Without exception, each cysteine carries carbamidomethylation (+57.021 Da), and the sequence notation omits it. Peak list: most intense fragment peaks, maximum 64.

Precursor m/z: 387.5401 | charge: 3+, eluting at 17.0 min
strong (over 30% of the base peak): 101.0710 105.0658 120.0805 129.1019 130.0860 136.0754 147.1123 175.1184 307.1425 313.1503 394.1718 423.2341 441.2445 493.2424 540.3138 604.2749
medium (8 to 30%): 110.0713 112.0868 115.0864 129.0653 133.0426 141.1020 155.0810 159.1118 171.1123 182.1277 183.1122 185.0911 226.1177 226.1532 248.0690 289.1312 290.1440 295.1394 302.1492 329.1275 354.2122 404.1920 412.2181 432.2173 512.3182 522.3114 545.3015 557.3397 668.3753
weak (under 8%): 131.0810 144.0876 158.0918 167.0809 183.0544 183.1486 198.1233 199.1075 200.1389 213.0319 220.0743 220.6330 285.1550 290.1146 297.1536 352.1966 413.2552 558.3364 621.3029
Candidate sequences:
* QPGASVKVSCK (0.99)
Modified residues: only the fixed ones | Chemical formula: C48H85N15O16S | Intensity explained: 45% | Bonds covered: 5 of 10 | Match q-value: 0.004 | Species: Homo sapiens | Neutral mass: 1159.598 Da | Order not shown by the fragments: Q1-P2, G3-K7
Fragment matches: 101.0710 is a1+, 129.1019 is y1-H2O+, 130.0860 is y1-NH3+, 133.0426 is imm(C(cam)), 147.1123 is y1+, 198.1233 is a2+, 226.1177 is b2+, 289.1312 is y2-H2O+, 290.1146 is y2-NH3+, 307.1425 is y2+, 313.1503 is internal PGAS, 352.1966 is y6-NH3++, 394.1718 is y3+, 412.2181 is internal PGASV, 493.2424 is y4+, 540.3138 is internal PGASVK, 668.3753 is b7+

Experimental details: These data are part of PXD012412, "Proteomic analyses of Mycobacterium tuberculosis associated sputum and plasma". Organisms in this study: Mycobacterium tuberculosis and Homo sapiens. Recorded for this sample: extract: FASP tryptic digest. Proteolysis was carried out with trypsin. Instrument and fragmentation method: Q Exactive, HCD.